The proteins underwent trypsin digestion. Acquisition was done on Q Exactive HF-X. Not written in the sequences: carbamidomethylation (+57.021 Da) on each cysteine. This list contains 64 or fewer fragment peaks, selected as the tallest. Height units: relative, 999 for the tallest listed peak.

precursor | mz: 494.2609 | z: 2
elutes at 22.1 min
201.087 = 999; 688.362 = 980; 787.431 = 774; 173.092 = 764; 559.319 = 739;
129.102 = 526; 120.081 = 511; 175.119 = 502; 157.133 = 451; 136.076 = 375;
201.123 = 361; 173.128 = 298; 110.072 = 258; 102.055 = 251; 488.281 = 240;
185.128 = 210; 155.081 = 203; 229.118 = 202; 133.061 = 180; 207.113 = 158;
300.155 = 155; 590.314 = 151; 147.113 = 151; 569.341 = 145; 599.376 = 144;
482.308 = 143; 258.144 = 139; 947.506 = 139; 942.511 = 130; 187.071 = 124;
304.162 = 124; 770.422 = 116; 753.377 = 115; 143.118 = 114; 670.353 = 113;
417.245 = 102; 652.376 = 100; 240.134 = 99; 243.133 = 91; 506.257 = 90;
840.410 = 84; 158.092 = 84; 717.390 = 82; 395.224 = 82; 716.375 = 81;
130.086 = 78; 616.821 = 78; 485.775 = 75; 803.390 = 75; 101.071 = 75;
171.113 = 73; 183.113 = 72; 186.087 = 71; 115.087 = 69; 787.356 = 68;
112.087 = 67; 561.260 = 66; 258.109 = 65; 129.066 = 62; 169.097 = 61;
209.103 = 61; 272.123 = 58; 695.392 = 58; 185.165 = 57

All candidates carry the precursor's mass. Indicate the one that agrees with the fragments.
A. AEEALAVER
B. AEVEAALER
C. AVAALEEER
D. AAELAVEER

Answer: B (AEVEAALER).

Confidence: 0.99
Explained peaks: 102.06 = immonium E, 112.09 = immonium R-NH3, 157.13 = int. AL-CO, 158.09 = y1-NH3, 173.09 = a2, 175.12 = y1, 185.13 = int. AL, 201.09 = b2, 201.12 = int. EV-CO, 229.12 = int. EV, 243.13 = int. LE, 272.12 = int. EAA, 300.16 = b3, 304.16 = y2, 417.25 = y3, 488.28 = y4, 559.32 = y5, 670.35 = y6-H2O, 688.36 = y6, 787.43 = y7